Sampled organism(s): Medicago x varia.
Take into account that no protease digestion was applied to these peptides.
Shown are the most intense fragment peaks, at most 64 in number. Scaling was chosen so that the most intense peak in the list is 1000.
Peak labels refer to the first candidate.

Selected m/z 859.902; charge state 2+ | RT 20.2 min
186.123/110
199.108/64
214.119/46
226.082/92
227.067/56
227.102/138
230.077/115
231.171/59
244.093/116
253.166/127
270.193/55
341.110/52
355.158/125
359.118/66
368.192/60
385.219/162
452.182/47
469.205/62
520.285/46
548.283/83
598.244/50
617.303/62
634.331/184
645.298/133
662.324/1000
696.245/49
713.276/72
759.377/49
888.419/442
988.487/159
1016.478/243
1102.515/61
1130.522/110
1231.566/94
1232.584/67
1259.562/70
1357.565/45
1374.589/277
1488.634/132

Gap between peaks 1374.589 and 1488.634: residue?
Gap of 114.045 observed, consistent with residue mass 114.043 for asparagine (N).

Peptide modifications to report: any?
Nope.

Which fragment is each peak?
| m/z | ion |
|---|---|
| 186.12 | int(NV-28) |
| 199.11 | int(PE-28) |
| 214.12 | int(NV) |
| 226.08 | int(NE-18) |
| 227.10 | int(PE) |
| 230.08 | int(DN) |
| 231.17 | y2 |
| 244.09 | int(NE) |
| 253.17 | b2-17 |
| 270.19 | b2 |
| 341.11 | int(NED-18) |
| 355.16 | int(PEQ) |
| 359.12 | int(NED) |
| 368.19 | b3-17 |
| 385.22 | b3 |
| 469.21 | int(NPEQ) |
| 520.29 | a4 |
| 548.28 | b4 |
| 598.24 | int(PEQNE) |
| 634.33 | a5 |
| 645.30 | b5-17 |
| 662.32 | b5 |
| 713.28 | int(PEQNED) |
| 759.38 | b6 |
| 888.42 | b7 |
| 988.49 | a8 |
| 1016.48 | b8 |
| 1130.52 | b9 |
| 1231.57 | a10 |
| 1259.56 | b10 |
| 1357.57 | b11-17 |
| 1374.59 | b11 |
| 1488.63 | b12 |

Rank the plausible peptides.
1. IRDYNPEQNEDNVL | 0.99

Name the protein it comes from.
Photosystem I P700 chlorophyll a apoprotein A2 (psaB, A0A109RT23, Medicago sativa), residues 395 to 408; the same sequence is also encoded elsewhere (other genes: 2).

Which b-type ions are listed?
b2, b3, b4, b5, b6, b7, b8, b9, b10, b11 and b12.

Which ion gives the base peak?
You are looking at b5 at m/z 662.324, which corresponds to the first 5 residues (IRDYN), charge 1+.

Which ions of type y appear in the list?
y2.